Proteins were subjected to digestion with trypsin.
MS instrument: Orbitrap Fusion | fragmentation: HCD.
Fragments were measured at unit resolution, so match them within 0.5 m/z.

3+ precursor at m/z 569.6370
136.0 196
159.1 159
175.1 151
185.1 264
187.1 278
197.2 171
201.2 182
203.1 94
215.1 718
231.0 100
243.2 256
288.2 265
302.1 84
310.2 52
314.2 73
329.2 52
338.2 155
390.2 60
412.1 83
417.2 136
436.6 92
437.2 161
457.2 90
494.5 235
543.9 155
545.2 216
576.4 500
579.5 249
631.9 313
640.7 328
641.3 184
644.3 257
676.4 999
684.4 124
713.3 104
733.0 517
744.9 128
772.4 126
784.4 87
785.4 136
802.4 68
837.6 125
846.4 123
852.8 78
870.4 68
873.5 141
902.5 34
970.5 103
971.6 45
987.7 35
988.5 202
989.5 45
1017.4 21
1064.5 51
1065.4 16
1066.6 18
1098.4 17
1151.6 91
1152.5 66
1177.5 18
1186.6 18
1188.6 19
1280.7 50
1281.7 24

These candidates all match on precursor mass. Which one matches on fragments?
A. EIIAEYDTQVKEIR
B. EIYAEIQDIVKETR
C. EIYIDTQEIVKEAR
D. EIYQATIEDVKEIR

A
For the b and y ions, the match counts are 17 for A, 7 for B, 5 for C and 7 for D.

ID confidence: confident
Peaks accounted for:
136.0 imm(Y)
175.1 y1
215.1 a2
243.2 b2
288.2 y2
338.2 b3-H2O
417.2 y3
437.2 y7 2+
545.2 y4
576.4 y9 2+
631.9 y10-H2O 2+
640.7 y10 2+
644.3 y5
676.4 y11 2+
733.0 y12 2+
772.4 y6
873.5 y7
970.5 y8-H2O
971.6 y8-H2O M+1
988.5 y8
989.5 y8 M+1
1151.6 y9
1152.5 y9 M+1
1280.7 y10
1281.7 y10 M+1